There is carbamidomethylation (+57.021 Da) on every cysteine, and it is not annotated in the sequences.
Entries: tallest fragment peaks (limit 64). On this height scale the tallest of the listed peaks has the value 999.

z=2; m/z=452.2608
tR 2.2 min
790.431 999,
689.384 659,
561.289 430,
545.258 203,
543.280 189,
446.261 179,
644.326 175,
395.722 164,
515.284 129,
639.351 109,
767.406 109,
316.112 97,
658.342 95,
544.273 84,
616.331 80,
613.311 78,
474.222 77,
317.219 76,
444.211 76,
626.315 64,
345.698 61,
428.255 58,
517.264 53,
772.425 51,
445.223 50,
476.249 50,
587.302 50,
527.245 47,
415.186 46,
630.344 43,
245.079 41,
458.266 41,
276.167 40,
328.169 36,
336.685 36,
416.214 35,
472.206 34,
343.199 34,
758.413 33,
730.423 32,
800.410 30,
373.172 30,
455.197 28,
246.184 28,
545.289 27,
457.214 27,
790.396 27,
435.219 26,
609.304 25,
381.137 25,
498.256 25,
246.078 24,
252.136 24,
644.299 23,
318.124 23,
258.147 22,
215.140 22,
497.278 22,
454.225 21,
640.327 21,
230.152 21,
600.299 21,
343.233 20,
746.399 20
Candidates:
1) ITKDEAVK | very strong
PTMs: none | Calculated mass: 902.5073 Da | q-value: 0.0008 | From protein: Ribosomal protein L11 (B3G4T3) | Stretches of unproven order: V7-K8
Matched peaks:
790.431 999 y7,
689.384 659 y6,
561.289 430 y5,
545.258 203 none,
543.280 189 y5-H2O,
446.261 179 y4,
644.326 175 none,
395.722 164 y7^2,
515.284 129 none,
639.351 109 none,
767.406 109 none,
316.112 97 internal DEA,
658.342 95 b6,
544.273 84 none,
616.331 80 none,
613.311 78 none,
474.222 77 internal TKDE,
317.219 76 y3,
444.211 76 internal KDEA,
626.315 64 none,
345.698 61 none,
428.255 58 y4-H2O,
517.264 53 none,
772.425 51 y7-H2O,
445.223 50 none,
476.249 50 none,
587.302 50 b5,
527.245 47 none,
415.186 46 internal DEAV,
630.344 43 a6,
245.079 41 internal DE,
458.266 41 b4,
276.167 40 none,
328.169 36 none,
336.685 36 y6-NH3^2,
416.214 35 none,
472.206 34 none,
343.199 34 none,
758.413 33 none,
730.423 32 none,
800.410 30 none,
373.172 30 internal KDE,
455.197 28 none,
246.184 28 y2,
545.289 27 none,
457.214 27 none,
790.396 27 none,
435.219 26 none,
609.304 25 none,
381.137 25 none,
498.256 25 none,
246.078 24 none,
252.136 24 none,
644.299 23 none,
318.124 23 none,
258.147 22 none,
215.140 22 b2,
497.278 22 none,
454.225 21 none,
640.327 21 b6-H2O,
230.152 21 internal TK,
600.299 21 none,
343.233 20 b3,
746.399 20 none

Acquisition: The sample analysed here came from Adineta vaga. Sample conditions: material: whole animal soluble protein extract. Protease used: trypsin. Spectra were acquired on timsTOF Pro.